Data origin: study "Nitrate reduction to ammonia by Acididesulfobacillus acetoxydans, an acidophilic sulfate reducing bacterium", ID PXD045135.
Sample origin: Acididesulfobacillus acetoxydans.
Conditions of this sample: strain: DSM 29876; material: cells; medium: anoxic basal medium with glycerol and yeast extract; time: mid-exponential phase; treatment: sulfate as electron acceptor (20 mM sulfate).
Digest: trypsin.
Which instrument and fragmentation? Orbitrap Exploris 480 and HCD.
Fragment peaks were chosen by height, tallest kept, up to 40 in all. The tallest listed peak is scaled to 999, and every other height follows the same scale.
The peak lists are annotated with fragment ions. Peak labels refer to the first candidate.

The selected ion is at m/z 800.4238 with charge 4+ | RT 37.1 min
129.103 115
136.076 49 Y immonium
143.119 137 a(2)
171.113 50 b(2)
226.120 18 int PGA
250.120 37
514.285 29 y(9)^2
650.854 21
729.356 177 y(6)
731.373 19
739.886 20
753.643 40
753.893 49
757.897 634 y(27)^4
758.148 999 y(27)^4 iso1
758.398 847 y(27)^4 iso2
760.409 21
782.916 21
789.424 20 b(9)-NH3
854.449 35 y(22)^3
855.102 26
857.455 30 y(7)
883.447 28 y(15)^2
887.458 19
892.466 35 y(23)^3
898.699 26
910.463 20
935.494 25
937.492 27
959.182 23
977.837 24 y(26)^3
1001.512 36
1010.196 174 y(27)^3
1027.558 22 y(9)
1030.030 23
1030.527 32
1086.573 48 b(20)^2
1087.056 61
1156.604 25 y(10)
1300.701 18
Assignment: AVPGAKNPADRIKDFAEYVEGLKPEEAQR
Probability correct: 0.90
Mods: none; Elemental formula: C141H224N40O45; Monoisotopic mass: 3197.6469 Da; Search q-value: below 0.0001; Source protein: Dihydroprymidine dehydrogenase domain II, 4Fe-4S cluster (DEACI_4127, A0A8S0WRH5); Organism: Acididesulfobacillus acetoxydans; Neutral mass: 3197.666 Da